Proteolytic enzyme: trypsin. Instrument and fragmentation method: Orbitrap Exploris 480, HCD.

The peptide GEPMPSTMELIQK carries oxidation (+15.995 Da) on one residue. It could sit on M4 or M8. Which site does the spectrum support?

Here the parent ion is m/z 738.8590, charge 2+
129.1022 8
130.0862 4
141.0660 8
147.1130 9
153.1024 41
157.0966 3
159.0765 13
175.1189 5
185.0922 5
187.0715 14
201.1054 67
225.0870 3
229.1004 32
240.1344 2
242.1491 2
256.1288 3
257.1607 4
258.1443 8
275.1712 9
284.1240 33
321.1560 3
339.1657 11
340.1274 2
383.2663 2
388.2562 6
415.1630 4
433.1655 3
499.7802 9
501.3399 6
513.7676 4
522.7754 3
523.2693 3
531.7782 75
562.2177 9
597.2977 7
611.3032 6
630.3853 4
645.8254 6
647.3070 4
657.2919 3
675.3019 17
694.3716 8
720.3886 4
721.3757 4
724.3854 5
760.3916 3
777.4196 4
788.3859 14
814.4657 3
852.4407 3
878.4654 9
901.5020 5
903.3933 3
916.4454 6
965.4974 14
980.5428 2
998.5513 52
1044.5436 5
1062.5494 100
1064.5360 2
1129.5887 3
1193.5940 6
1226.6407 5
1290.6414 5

Compatible with y9^2 at 531.7782, y8 at 965.4974 and y9 at 1062.5494: M8. Not compatible: M4. The location is M8: GEPMPSTM(+15.99)ELIQK.

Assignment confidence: 99%
Fragment annotation: 147.11 is y1 | 275.17 is y2 | 388.26 is y3 | 501.34 is y4 | 630.39 is y5 | 777.42 is y6 | 878.47 is y7 | 965.50 is y8 | 1062.55 is y9 | 531.78 is y9^2 | 1193.59 is y10 | 597.30 is y10^2 | 1290.64 is y11 | 645.83 is y11^2 | 187.07 is b2 | 284.12 is b3 | 415.16 is b4 | 129.10 is y1-H2O | 130.09 is y1-NH3 | 257.16 is y2-H2O | 258.14 is y2-NH3 | 760.39 is y6-NH3 | 814.47 is y7-CH4SO | 901.50 is y8-CH4SO | 998.55 is y9-CH4SO | 1044.54 is y9-H2O | 499.78 is y9-CH4SO^2 | 522.78 is y9-H2O^2 | 523.27 is y9-NH3^2 | 1129.59 is y10-CH4SO | 1226.64 is y11-CH4SO | 159.08 is a2 | 256.13 is a3 | 157.10 is int(PS-CO) | 185.09 is int(PS) | 201.11 is int(PM-CO) | 229.10 is int(PM) | 242.15 is int(IQ) | 562.22 is int(PSTM(+15.99)E) | 675.30 is int(PSTM(+15.99)EL)